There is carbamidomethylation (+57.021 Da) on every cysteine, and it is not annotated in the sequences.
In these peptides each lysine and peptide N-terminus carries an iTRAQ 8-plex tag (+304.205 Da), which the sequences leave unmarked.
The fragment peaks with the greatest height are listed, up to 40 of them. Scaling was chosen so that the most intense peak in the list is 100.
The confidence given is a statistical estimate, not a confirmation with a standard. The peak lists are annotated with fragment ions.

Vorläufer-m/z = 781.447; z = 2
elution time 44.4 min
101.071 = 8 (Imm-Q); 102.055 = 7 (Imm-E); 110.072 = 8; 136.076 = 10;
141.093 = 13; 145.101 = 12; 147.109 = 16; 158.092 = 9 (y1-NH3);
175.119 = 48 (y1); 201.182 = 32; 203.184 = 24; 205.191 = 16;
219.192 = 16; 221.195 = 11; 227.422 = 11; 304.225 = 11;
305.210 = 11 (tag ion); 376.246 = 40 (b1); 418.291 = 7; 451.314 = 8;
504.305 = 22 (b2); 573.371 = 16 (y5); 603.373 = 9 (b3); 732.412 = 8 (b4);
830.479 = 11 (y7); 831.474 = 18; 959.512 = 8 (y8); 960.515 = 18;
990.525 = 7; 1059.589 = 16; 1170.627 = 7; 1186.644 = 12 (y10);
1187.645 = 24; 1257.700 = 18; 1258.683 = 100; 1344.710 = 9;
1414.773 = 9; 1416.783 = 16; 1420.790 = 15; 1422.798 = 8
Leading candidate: AQVEQELTALR
Match confidence: confident, 99%
Modifications: only the fixed ones
Formula: C60[13C]7H116N19[15N]O22
Calculated mass: 1560.8778 Da
Intensity explained: 31%
Bond coverage: 6 of 10
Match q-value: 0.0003
Protein: Plectin (PLEC, A0A452FMX3)
Residues: 1787-1797
Species: Capra hircus
Residues whose order the peaks leave open: Q5-E6, L7-L10

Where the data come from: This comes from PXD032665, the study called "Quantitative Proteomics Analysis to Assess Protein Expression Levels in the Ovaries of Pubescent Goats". The sample was sourced from Capra hircus. Digestion of the proteins employed trypsin. Acquisition instrument: Q Exactive HF.